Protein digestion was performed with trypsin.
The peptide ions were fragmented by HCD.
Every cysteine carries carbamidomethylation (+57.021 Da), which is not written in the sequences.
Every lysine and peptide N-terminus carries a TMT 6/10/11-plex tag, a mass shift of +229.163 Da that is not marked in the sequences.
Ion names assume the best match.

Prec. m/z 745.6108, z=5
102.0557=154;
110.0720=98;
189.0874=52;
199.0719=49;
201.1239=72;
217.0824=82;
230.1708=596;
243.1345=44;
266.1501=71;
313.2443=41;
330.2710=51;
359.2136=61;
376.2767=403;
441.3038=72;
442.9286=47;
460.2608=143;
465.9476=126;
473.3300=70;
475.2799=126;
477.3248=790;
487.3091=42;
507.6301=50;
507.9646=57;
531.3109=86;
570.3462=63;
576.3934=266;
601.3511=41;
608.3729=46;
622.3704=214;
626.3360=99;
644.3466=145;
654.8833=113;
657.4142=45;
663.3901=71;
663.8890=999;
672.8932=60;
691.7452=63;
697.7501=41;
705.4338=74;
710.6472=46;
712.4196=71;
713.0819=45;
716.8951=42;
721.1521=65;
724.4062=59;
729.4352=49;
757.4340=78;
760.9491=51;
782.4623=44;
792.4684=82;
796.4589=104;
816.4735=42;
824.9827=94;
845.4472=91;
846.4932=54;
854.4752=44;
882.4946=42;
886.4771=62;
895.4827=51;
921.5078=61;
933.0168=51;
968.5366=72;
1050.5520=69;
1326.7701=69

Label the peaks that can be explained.
y1 +K 376.28
y2 +T 477.32
y3 +V 576.39
y4 +E 705.43
y5 +S 792.47
y6 +E 921.51
y7 +E 1050.55
y9^2 +KL 760.95
y10^2 +Q 824.98
y11^2 +D 882.49
y12^2 +T 933.02
y13^2 +A 968.54
b1 +E 359.21
b2 +T 460.26
b4 +PS 644.35
b5 +I 757.43
b6 +E 886.48
b7^2 +K 622.37
b11^2 845.45
b17^3 854.48
y10-NH3^2 816.47
b4-H2O 626.34
b8-H3PO4 1326.77
b8-H3PO4^2 663.89
b9-H3PO4^2 712.42
b11-H3PO4^2 796.46
a5 729.44
internal TD-CO 189.09
internal TD-H2O 199.07
internal SI 201.12
internal TD 217.08
internal IE 243.13
internal PPA 266.15
internal EK 487.31
internal DQK 601.35
immonium E 102.06
tag ion 230.17

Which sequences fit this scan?
  ETPSIEKT(ph)PPAVATDQKLEESEVTK - secure